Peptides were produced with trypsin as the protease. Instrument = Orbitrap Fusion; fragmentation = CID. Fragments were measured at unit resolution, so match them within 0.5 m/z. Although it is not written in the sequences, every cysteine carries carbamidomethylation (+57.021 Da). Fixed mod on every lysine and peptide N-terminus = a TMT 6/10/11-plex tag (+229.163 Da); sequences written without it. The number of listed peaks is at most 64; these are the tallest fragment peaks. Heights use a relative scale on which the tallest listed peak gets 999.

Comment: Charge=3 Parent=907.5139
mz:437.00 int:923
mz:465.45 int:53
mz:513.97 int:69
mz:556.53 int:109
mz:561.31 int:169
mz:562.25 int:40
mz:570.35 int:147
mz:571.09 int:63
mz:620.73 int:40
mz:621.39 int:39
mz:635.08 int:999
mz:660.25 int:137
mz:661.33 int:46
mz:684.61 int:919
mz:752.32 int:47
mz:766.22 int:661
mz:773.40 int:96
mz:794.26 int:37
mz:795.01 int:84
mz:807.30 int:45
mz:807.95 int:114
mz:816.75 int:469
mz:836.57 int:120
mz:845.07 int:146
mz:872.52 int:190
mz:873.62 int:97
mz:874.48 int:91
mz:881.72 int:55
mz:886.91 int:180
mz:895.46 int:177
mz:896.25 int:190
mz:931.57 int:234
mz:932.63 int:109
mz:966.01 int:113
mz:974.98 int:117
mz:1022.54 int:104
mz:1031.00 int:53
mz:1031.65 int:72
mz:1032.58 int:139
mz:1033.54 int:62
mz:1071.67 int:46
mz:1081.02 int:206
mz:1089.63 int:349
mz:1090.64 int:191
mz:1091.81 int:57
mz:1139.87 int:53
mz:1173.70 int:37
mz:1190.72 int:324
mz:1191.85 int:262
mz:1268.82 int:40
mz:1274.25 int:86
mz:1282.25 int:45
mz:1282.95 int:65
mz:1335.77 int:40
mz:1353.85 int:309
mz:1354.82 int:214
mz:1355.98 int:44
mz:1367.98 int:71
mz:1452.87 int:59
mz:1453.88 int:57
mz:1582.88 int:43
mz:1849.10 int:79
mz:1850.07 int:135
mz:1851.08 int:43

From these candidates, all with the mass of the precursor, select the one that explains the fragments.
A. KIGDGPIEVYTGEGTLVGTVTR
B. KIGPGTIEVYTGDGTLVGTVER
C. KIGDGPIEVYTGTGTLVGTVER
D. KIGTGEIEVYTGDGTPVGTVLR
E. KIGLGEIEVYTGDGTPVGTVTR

C = KIGDGPIEVYTGTGTLVGTVER. Number of matched b and y ions: 21 for A, 12 for B, 29 for C, 3 for D and 2 for E.

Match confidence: 0.99
Fragment assignments:
437.00 → b4 2+
465.45 → b5 2+
513.97 → b6 2+
561.31 → y5
562.25 → y5 isotope
570.35 → b7 2+
635.08 → b8 2+
660.25 → y6
661.33 → y6 isotope
684.61 → b9 2+
766.22 → b10 2+
773.40 → y7
807.95 → b11-NH3 2+ or b11-H2O 2+
816.75 → b11 2+
845.07 → b12 2+
872.52 → b4
873.62 → b4 isotope
874.48 → y8
895.46 → b13 2+
931.57 → y9
932.63 → y9 isotope
966.01 → b15-NH3 2+ or b15-H2O 2+
974.98 → b15 2+
1022.54 → b16-H2O 2+ or b16-NH3 2+
1031.00 → b16 2+
1032.58 → y10
1033.54 → y10 isotope
1081.02 → b17 2+
1089.63 → y11
1090.64 → y11 isotope
1139.87 → b7
1173.70 → y12-NH3
1190.72 → y12
1191.85 → y12 isotope
1268.82 → b8
1335.77 → y13-H2O
1353.85 → y13
1354.82 → y13 isotope
1367.98 → b9
1452.87 → y14
1453.88 → y14 isotope
1849.10 → y18